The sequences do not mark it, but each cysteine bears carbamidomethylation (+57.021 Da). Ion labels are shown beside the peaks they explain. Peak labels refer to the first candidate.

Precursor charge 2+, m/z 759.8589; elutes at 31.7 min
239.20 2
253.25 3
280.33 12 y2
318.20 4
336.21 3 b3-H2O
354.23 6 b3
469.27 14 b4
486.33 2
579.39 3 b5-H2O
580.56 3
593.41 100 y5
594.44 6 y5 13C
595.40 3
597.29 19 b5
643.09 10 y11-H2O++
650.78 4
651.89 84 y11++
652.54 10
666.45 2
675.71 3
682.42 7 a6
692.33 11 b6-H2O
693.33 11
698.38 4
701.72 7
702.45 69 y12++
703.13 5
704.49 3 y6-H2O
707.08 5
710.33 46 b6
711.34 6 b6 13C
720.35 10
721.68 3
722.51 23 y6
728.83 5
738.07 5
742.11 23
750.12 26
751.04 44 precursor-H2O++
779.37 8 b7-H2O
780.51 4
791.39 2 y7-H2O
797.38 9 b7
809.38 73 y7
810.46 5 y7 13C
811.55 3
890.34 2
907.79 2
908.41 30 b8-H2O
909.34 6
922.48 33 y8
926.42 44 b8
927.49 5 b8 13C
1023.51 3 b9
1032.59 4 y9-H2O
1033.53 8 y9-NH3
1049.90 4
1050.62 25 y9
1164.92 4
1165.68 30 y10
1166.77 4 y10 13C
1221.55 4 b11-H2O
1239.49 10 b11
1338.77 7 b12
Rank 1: DTHDQLSEPSEVR(+6) [near certain]
PTMs: a heavy SILAC label on R13
Elemental formula: C55[13C]6H97N19O26
Calculated monoisotopic mass: 1517.7053 Da
Matched intensity: 82%
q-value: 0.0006
Species: Mus musculus
Observed mass: 1517.703 Da
Stretches of unproven order: S10-E11

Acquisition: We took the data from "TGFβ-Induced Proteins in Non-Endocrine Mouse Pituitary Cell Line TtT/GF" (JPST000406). Sample origin: Mus musculus. Experimental condition: strain: TtT/GF; material: cultured cells; silac mix: vehicle (light) and SB431542 TGFβ receptor I inhibitor (heavy); fraction: fraction 2. Proteins were digested with trypsin. The mass spectrometer used for acquisition was LTQ Orbitrap. Expect fragment mass errors of up to 0.5 m/z.